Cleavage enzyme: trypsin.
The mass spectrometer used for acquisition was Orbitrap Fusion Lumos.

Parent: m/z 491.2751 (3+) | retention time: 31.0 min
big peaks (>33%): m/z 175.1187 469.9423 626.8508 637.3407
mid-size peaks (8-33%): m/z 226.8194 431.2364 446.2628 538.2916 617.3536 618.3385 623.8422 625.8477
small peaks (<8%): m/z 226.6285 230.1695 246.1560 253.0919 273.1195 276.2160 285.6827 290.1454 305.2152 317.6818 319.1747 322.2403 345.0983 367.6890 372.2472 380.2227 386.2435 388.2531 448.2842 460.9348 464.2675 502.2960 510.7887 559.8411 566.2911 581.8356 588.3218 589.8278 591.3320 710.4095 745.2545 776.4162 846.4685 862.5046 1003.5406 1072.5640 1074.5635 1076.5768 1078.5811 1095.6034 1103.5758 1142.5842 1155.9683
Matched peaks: 175.12 y1 +R | 290.15 y2 +D | 637.34 y5 +PLH | 319.17 y5^2 | 510.79 y8^2 +NIR | 566.29 b2 +[TMTpro]-M[Oxidation]N | 273.12 y2-17 | 776.42 y6-17 | 1003.54 y8-17 | 502.30 b2-64 | 538.29 a2 | 469.94 prec-64^3 | 305.22 whole tag
Possible peptides:
* [TMTpro]-M[Oxidation]NIRPLHDR	confident
Mods: a TMTpro tag on the N-terminus and oxidation on M1
Mass error: -1.0 ppm
Share of listed intensity explained: 43%
Bond coverage: 5 of 8
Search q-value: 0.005
Neutral mass: 1470.803 Da
Stretches of unproven order: I3-R4, P5-H7